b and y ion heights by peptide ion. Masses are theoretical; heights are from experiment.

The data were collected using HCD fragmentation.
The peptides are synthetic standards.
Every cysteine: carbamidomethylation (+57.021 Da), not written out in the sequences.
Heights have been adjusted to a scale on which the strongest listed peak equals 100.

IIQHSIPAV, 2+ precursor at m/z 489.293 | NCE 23
peak 118.09 20 <y1>
peak 189.12 3 <y2>
peak 227.18 14 <b2>
peak 286.18 100 <y3>
peak 346.71 4 <b6 2+>
peak 395.23 25 <b7 2+>
peak 430.75 12 <b8 2+>
peak 432.75 3 <y8 2+>
peak 492.29 6 <b4>
peak 579.32 17 <b5>
peak 692.41 79 <b6>
peak 751.41 23 <y7>
peak 789.46 1 <b7>
peak 860.50 42 <b8>
peak 864.49 4 <y8>

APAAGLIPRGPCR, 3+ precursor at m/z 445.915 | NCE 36
peak 169.10 23 <b2>
peak 175.12 15 <y1>
peak 240.13 8 <b3>
peak 371.69 8 <y6 2+>
peak 428.23 4 <y7 2+>
peak 432.20 2 <y3>
peak 484.78 4 <y8 2+>
peak 489.22 8 <y4>
peak 513.29 24 <y9 2+>
peak 548.81 61 <y10 2+>
peak 584.32 100 <y11 2+>
peak 632.85 10 <y12 2+>
peak 742.38 5 <y6>

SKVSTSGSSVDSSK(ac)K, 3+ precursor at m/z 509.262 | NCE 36
peak 147.11 7 <y1>
peak 159.11 15 <y2 2+>
peak 216.13 14 <b2>
peak 315.20 8 <b3>
peak 317.22 23 <y2>
peak 402.23 5 <b4>
peak 404.25 18 <y3>
peak 491.28 44 <y4>
peak 503.28 3 <b5>
peak 590.31 4 <b6>
peak 606.31 100 <y5>
peak 647.34 7 <b7>
peak 705.38 19 <y6>
peak 734.37 6 <b8>
peak 792.41 10 <y7>
peak 821.40 9 <b9>
peak 879.44 2 <y8>
peak 936.46 2 <y9>
peak 1023.50 1 <y10>

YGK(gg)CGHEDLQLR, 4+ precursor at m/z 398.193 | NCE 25
peak 175.12 28 <y1>
peak 221.09 10 <b2>
peak 232.12 3 <b3 2+>
peak 288.20 100 <y2>
peak 354.48 8 <b8 3+>
peak 409.17 4 <b6 2+>
peak 416.26 50 <y3>
peak 455.74 11 <y7 2+>
peak 457.23 25 <y10 3+>
peak 463.23 7 <b3>
peak 476.23 15 <y11 3+>
peak 484.25 9 <y8 2+>
peak 529.35 8 <y4>
peak 531.21 61 <b8 2+>
peak 564.27 34 <y9 2+>
peak 587.75 27 <b9 2+>
peak 644.37 11 <y5>
peak 685.34 23 <y10 2+>
peak 773.42 9 <y6>

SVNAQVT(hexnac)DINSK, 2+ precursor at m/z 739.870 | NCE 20
peak 187.11 66 <b2>
peak 234.14 28 <y2>
peak 301.15 64 <b3>
peak 348.19 61 <y3>
peak 372.19 90 <b4>
peak 461.27 25 <y4>
peak 500.25 77 <b5>
peak 576.30 33 <y5>
peak 599.31 96 <b6>
peak 646.82 47 <y10 2+>
peak 880.43 100 <y6>
peak 979.49 92 <y7>
peak 1107.55 79 <y8>
peak 1178.59 33 <y9>
peak 1292.63 30 <y10>

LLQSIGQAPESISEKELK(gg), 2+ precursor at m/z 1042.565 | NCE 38
peak 227.18 68 <b2>
peak 261.16 84 <y1>
peak 355.23 66 <b3>
peak 374.24 76 <y2>
peak 442.27 50 <b4>
peak 503.28 15 <y3>
peak 631.38 100 <y4>
peak 760.42 31 <y5>
peak 811.47 10 <b8>
peak 847.45 92 <y6>
peak 960.54 17 <y7>
peak 1047.57 32 <y8>
peak 1273.66 91 <y10>
peak 1344.70 28 <y11>
peak 1529.78 20 <y13>

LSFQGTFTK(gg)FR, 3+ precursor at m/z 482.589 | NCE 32
peak 175.12 18 <y1>
peak 201.12 22 <b2>
peak 282.67 2 <y3 2+>
peak 322.19 50 <y2>
peak 333.19 6 <y4 2+>
peak 406.72 8 <y5 2+>
peak 457.25 2 <y6 2+>
peak 476.25 3 <b4>
peak 485.76 1 <y7 2+>
peak 533.27 4 <b5>
peak 549.79 4 <y8 2+>
peak 564.33 60 <y3>
peak 623.32 3 <y9 2+>
peak 634.32 1 <b6>
peak 665.37 98 <y4>
peak 666.84 2 <y10 2+>
peak 812.44 58 <y5>
peak 913.49 25 <y6>
peak 970.51 100 <y7>
peak 1098.57 18 <y8>

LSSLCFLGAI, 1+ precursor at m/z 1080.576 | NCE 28
peak 132.10 2 <y1>
peak 201.12 9 <b2>
peak 203.14 2 <y2>
peak 260.16 9 <y3>
peak 288.16 14 <b3>
peak 373.24 28 <y4>
peak 401.24 15 <b4>
peak 520.31 27 <y5>
peak 561.27 27 <b5>
peak 680.34 74 <y6>
peak 708.34 100 <b6>
peak 793.43 40 <y7>
peak 821.42 53 <b7>
peak 878.44 27 <b8>
peak 949.48 56 <b9>
peak 967.49 3 <y9>

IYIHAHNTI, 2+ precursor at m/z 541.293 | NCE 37
peak 132.10 14 <y1>
peak 233.15 29 <y2>
peak 277.15 100 <b2>
peak 346.68 12 <y6 2+>
peak 368.20 11 <b6 2+>
peak 390.24 5 <b3>
peak 425.22 17 <b7 2+>
peak 484.25 54 <y4>
peak 527.30 14 <b4>
peak 555.29 29 <y5>
peak 598.33 21 <b5>
peak 692.35 51 <y6>
peak 735.39 12 <b6>
peak 805.43 25 <y7>
peak 968.49 17 <y8>

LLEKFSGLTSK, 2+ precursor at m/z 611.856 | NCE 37
peak 147.11 41 <y1>
peak 227.18 68 <b2>
peak 234.14 59 <y2>
peak 335.19 56 <y3>
peak 356.22 8 <b3>
peak 434.25 18 <y8 2+>
peak 448.28 10 <y4>
peak 484.31 3 <b4>
peak 498.77 7 <y9 2+>
peak 505.30 38 <y5>
peak 555.31 12 <y10 2+>
peak 592.33 71 <y6>
peak 631.38 9 <b5>
peak 718.41 3 <b6>
peak 739.40 100 <y7>
peak 775.43 8 <b7>
peak 867.49 44 <y8>
peak 888.52 4 <b8>
peak 989.57 1 <b9>
peak 996.54 43 <y9>
peak 1109.62 7 <y10>

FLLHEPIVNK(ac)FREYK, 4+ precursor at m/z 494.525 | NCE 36
peak 147.11 38 <y1>
peak 256.15 3 <b4 2+>
peak 261.16 23 <b2>
peak 310.18 51 <y2>
peak 320.68 4 <b5 2+>
peak 369.20 3 <b6 2+>
peak 439.22 4 <y3>
peak 445.92 10 <y10 3+>
peak 456.75 15 <y6 2+>
peak 511.30 21 <b4>
peak 513.77 51 <y7 2+>
peak 534.62 38 <y12 3+>
peak 563.31 70 <y8 2+>
peak 572.31 4 <y13 3+>
peak 595.32 19 <y4>
peak 619.85 15 <y9 2+>
peak 640.35 28 <b5>
peak 668.37 96 <y10 2+>
peak 732.90 13 <y11 2+>
peak 737.40 20 <b6>
peak 742.39 61 <y5>
peak 801.43 3 <y12 2+>
peak 850.48 9 <b7>
peak 912.49 38 <y6>
peak 1026.54 100 <y7>
peak 1125.61 69 <y8>
peak 1238.69 15 <y9>
peak 1335.74 23 <y10>